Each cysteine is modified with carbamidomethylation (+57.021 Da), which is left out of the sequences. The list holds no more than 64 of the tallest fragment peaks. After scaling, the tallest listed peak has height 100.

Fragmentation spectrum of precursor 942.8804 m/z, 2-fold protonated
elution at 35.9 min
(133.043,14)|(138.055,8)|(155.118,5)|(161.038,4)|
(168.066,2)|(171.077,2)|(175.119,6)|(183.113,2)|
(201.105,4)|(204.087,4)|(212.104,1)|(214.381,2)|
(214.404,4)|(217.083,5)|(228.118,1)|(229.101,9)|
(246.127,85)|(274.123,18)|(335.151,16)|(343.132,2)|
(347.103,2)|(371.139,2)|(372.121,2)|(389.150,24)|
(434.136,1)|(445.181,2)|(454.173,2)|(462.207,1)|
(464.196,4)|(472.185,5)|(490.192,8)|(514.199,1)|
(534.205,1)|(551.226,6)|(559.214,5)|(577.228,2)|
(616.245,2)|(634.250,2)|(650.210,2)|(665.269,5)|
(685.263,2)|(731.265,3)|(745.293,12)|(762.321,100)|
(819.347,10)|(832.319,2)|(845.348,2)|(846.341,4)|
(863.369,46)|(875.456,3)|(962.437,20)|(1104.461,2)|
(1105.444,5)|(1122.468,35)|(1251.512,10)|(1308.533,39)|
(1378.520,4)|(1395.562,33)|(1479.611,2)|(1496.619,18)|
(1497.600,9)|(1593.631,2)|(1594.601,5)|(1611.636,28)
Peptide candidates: {"CIDTSGECVTPNSECR": "99%"}
Modified residues: only the fixed ones
Chemical formula: C71H117N23O31S3
Precursor mass error: +0.8 ppm
Backbone bonds with an ion: 14 of 15
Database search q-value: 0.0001
Order not shown by the fragments: C1-I2
Peak labels: y1 175.119, y2 335.151, y3 464.196, y4 551.226, y5 665.269, y6 762.321, y7 863.369, y8 962.437, y9 1122.468, y10 1251.512, y11 1308.533, y12 1395.562, y13 1496.619, y14 1611.636, b2 274.123, b3 389.150, b5 577.228, b6 634.250, y7-NH3 846.341, y9-H2O 1104.461, y14-H2O 1593.631, y14-NH3 1594.601, b3-H2O 371.139, b4-H2O 472.185, b5-H2O 559.214, b6-H2O 616.245, a1 133.043, a2 246.127, internal-PN 212.104, internal-DT 217.083, internal-GEC 347.103, internal-SGEC 434.136

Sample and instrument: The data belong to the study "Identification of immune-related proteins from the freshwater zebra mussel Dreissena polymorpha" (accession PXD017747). Source species: Dreissena polymorpha. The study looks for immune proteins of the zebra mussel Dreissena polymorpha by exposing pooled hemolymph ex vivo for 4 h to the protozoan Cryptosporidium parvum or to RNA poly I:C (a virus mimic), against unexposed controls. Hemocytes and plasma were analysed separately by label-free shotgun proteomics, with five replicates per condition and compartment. Proteins were proteolysed with trypsin. Spectra from Q Exactive HF.